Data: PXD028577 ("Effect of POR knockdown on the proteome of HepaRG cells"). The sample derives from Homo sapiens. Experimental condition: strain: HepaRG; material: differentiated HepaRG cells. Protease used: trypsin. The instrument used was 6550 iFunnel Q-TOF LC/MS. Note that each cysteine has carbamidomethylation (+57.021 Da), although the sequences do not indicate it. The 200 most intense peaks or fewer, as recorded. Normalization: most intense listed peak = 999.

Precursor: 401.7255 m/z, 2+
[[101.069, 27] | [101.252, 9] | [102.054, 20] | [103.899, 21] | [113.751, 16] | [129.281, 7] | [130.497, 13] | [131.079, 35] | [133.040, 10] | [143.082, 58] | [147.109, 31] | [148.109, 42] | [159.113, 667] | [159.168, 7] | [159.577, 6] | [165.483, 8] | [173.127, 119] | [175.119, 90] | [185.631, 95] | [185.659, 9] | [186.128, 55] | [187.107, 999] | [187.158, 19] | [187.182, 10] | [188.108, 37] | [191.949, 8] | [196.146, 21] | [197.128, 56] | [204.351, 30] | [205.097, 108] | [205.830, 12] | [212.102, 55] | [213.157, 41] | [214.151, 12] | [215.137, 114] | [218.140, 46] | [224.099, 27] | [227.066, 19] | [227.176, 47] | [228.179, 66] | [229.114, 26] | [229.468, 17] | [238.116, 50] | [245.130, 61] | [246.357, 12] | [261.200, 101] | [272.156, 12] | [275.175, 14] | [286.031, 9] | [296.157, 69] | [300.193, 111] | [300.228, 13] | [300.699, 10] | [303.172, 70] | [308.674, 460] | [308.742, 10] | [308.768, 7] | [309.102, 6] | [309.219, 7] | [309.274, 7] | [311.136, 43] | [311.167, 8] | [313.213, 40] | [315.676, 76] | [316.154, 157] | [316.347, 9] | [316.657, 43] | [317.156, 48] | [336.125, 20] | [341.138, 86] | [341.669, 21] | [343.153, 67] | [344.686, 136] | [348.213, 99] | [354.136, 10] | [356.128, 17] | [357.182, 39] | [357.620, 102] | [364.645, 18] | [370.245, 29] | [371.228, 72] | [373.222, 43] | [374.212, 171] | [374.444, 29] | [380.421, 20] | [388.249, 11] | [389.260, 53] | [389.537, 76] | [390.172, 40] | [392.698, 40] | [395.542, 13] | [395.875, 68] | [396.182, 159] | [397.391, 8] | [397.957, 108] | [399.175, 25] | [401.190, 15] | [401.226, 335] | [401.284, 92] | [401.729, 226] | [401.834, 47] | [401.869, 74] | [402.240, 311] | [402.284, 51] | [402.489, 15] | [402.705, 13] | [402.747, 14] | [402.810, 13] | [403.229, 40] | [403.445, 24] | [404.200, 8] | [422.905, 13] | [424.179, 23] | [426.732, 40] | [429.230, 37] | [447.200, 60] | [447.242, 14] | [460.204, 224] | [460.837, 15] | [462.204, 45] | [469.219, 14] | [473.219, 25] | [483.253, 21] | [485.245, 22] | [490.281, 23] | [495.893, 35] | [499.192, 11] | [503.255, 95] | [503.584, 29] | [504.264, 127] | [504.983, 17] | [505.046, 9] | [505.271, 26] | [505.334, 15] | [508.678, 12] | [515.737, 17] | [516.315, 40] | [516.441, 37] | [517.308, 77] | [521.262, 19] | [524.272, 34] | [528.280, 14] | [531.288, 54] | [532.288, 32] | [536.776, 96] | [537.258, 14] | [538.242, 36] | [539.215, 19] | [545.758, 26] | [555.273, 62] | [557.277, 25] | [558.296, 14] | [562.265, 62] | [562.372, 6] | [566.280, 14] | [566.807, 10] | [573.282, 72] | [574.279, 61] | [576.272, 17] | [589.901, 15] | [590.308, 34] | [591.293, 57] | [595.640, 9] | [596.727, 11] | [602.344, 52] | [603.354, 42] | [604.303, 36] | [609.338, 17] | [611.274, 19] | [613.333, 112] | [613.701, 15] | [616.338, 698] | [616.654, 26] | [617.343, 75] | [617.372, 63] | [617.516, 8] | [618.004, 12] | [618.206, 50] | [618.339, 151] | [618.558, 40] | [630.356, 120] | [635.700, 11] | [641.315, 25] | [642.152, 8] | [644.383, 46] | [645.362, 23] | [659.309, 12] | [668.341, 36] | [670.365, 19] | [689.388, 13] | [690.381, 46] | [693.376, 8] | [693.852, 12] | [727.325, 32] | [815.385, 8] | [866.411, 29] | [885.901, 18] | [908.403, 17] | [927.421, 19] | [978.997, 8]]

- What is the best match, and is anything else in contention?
  SVLEAQR 98%

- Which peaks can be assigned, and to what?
  175.119 is y1, 303.172 is y2, 374.212 is y3, 503.255 is y4, 616.338 is y5, 308.674 is y5^2+, 187.107 is b2, 300.193 is b3, 429.230 is b4, 357.182 is y3-NH3, 485.245 is y4-H2O, 159.113 is a2, 101.069 is immonium Q, 102.054 is immonium E, 188.108 is b2 isotope, 617.343 is y5 isotope

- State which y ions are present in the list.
  y1, y2, y3, y4 and y5.